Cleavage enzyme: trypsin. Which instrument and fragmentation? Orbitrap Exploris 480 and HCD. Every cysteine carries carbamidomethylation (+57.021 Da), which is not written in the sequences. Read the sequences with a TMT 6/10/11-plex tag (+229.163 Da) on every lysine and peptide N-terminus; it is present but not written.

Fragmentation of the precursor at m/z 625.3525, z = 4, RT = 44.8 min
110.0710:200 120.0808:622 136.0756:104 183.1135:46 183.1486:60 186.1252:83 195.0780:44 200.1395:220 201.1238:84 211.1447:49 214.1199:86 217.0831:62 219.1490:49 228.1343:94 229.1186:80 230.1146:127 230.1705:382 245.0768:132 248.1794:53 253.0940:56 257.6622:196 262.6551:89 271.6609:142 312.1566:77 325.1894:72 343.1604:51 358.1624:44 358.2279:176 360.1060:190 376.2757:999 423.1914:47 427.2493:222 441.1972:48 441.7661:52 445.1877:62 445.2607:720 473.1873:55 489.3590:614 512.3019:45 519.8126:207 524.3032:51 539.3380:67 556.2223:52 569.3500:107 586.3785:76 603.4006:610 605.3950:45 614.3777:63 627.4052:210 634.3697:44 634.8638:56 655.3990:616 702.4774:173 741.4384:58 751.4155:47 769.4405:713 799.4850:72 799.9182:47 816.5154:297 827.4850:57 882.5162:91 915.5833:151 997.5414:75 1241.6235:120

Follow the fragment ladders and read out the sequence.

From precursor m/z 625.3525 and charge 4+, the neutral mass comes to 2497.381 Da.

For the y series, read from the C-terminus and start from water plus a proton (19.018):
y1 376.2757: +357.2579 = K(+229.16)
y2 489.3590: +113.0833 = L/I
y3 603.4006: +114.0416 = N
y4 702.4774: +99.0768 = V
y5 816.5154: +114.0380 = N
y6 915.5833: +99.0679 = V
From: last y ion; to: whole peptide (MH+); difference: 1582.80 = a stretch of undetermined residues

b fragments, read from the N-terminus, starting with one proton (1.007):
b1 358.2279: +357.2206 = Q with the terminal +229.16
b2 445.2607: +87.0328 = S
b4 655.3990: +210.1383 = a gap that could be L/I + P
b5 769.4405: +114.0415 = N
b6 882.5162: +113.0757 = L/I
b7 997.5414: +115.0252 = D
b9 1241.6235: +244.0821 = a gap that could be D + E, or M(+15.99) + P

Joining the ladders at b 1241.6235 and y 915.5833: 342.19 = a gap that could be R + W

Putting the steps together: QS<210.1383>NLD<244.0821><342.19>VNVNLK. This is not a full sequence. Leu and Ile weigh the same, so both are written L.

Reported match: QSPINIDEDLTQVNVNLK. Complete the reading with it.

210.1383 = PI (calculated 210.137)
244.0821 = ED (calculated 244.070)
342.19 = LTQ (calculated 342.190)
Its calculated mass is 2497.379 Da, and the precursor gives 2497.381.

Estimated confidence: 0.99
Assigned peaks: 183.1486 [int. PI-28] | 186.1252 [int. VN-28] | 200.1395 [int. IN-28] | 201.1238 [int. ID-28] | 211.1447 [int. PI] | 214.1199 [int. VN] | 217.0831 [int. DE-28] | 228.1343 [int. IN] | 229.1186 [int. ID] | 230.1146 [int. TQ] | 230.1705 [whole tag] | 245.0768 [int. DE] | 325.1894 [int. PIN] | 343.1604 [int. NID] | 358.1624 [int. IDE] | 358.2279 [b1] | 360.1060 [int. DED] | 376.2757 [y1] | 427.2493 [b2-18] | 445.2607 [b2] | 473.1873 [int. IDED] | 489.3590 [y2] | 524.3032 [b3-18] | 586.3785 [y3-17] | 603.4006 [y3] | 627.4052 [a4] | 655.3990 [b4] | 702.4774 [y4] | 751.4155 [y11(2+)] | 769.4405 [b5] | 799.4850 [y5-17] | 816.5154 [y5] | 882.5162 [b6] | 915.5833 [y6] | 997.5414 [b7] | 1241.6235 [b9]